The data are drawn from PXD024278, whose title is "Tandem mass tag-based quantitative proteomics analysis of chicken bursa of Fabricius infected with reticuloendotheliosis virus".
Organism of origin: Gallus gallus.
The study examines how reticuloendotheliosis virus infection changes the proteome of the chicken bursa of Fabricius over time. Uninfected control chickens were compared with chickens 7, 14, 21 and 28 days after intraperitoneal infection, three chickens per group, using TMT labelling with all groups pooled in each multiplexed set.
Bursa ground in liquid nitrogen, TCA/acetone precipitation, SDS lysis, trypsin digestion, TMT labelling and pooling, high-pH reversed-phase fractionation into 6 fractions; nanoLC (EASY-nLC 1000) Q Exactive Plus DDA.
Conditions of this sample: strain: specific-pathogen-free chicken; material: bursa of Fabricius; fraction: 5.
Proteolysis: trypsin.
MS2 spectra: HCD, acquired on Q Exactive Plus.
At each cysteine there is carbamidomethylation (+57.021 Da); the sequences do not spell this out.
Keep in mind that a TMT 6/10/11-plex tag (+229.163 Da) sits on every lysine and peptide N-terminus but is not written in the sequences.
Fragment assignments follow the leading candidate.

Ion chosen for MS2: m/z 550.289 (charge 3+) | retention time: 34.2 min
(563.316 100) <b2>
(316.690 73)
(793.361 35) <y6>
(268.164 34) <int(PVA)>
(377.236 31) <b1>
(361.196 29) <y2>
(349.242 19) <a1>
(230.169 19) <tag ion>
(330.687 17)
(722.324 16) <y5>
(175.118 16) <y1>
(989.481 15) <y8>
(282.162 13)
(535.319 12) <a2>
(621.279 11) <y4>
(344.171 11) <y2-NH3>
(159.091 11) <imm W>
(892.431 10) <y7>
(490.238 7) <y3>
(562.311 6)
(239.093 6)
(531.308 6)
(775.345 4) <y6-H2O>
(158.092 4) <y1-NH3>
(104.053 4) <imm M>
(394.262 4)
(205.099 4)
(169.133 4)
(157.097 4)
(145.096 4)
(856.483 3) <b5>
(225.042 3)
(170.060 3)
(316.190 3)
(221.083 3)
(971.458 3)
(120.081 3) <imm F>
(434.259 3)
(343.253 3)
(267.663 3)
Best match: FWPPVATMEWR
Assignment confidence: 99%
Mods: only the fixed ones | Chemical formula: C77[13C]4H114N17[15N]O17S | Monoisotopic mass: 1647.8435 Da | Matched intensity: 71% | Cleavages seen: 10 of 10 | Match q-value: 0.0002 | Order not shown by the fragments: none